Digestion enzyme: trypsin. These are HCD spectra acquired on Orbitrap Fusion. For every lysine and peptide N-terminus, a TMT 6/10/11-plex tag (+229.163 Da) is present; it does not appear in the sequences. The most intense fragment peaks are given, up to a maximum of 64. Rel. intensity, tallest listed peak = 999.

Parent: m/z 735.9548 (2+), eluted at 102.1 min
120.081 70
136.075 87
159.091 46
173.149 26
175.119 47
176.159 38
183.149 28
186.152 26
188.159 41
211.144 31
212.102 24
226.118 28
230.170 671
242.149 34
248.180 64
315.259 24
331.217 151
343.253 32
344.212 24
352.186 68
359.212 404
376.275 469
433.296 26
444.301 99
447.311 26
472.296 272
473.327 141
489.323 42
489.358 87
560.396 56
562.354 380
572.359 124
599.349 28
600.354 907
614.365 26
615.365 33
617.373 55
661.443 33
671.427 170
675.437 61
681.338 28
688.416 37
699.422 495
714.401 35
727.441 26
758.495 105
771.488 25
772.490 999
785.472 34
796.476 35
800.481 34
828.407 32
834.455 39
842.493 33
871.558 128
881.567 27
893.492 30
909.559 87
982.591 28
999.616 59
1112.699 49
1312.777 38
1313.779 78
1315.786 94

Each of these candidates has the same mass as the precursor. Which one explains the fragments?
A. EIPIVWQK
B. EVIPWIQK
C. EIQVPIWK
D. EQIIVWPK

The answer is C. Matches (b and y ions) = 5 for A, 3 for B, 13 for C and 6 for D.

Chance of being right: 99%
Annotation: 376.275 y1 +K | 562.354 y2 +W | 675.437 y3 +I | 772.490 y4 +P | 871.558 y5 +V | 999.616 y6 +Q | 1112.699 y7 +I | 359.212 b1 +E | 472.296 b2 +I | 600.354 b3 +Q | 699.422 b4 +V | 796.476 b5 +P | 909.559 b6 +I | 982.591 y6-NH3 | 331.217 a1 | 444.301 a2 | 572.359 a3 | 671.427 a4 | 881.567 a6 | 727.441 precursor-NH3²⁺ | 183.149 PI-CO internal | 211.144 PI internal | 242.149 IQ internal | 159.091 immonium W | 230.170 whole tag